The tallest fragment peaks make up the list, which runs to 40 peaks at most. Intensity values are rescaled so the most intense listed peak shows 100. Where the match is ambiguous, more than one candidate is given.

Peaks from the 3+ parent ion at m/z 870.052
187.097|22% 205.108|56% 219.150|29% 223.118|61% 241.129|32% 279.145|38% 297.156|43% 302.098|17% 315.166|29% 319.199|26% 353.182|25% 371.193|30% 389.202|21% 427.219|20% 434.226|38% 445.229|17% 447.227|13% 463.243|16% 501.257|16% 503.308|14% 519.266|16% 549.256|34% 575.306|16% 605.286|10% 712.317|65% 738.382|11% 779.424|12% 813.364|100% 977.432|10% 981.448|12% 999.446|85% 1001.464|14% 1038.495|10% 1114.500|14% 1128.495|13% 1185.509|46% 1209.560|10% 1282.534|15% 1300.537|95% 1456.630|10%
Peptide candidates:
- VFK[Lactyl]QYANDNGVDGEWTYDDATK, 70%
- none of these, 30%
Neutral mass: 2607.134 Da
Matched peaks:
mz,ion
219.150,a2
302.098,internal DGE
319.199,y3
434.226,y4
549.256,y5
605.286,b10^2+
712.317,y6
738.382,b5
813.364,y7
999.446,y8
1038.495,b8
1128.495,y9
1185.509,y10
1209.560,b10
1282.534,y11-18
1300.537,y11
1456.630,y13

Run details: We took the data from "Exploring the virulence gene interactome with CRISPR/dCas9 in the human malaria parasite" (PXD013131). The biological source of the sample is Plasmodium falciparum 3D7. Conditions of this sample: strain: 3D7. Digestion protease: trypsin. Measured on Q Exactive HF-X (HCD).